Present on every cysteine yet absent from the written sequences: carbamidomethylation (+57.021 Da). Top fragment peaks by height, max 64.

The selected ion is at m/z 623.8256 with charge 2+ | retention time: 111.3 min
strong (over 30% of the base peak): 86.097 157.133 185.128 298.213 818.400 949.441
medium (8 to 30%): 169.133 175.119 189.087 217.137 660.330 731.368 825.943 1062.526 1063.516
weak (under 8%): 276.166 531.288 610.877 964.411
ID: ALLMSAEEVQR
Chance of being right: 99%
Alternatives: none
Elemental formula: C52H91N15O18S
Precursor error: -1.7 ppm
Explained intensity: 87%
Backbone bonds with an ion: 7 of 10
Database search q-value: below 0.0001
Protein: Glutamate--tRNA ligase (gltX, Q88LF6)
Position in protein: 134-144
Protein's organism: Pseudomonas putida
Measured neutral mass: 1245.637 Da
Order taken from the database: A1-L2, E8-Q10
Fragment matches:
86.10: L/I immonium
157.13: a2+
175.12: y1+
185.13: b2+
298.21: b3+
531.29: y4+
660.33: y5+
731.37: y6+
818.40: y7+
949.44: y8+
1062.53: y9+

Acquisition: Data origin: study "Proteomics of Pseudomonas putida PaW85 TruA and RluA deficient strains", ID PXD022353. The sample was prepared from Pseudomonas putida KT2440. Recorded for this sample: strain: PaW85 (KT2440 isogenic); material: whole cells; genotype: wild type; medium: M9 glucose + casamino acids; time: mid-log phase. The digest was prepared with trypsin. Measurements were performed with LTQ Orbitrap XL as the instrument.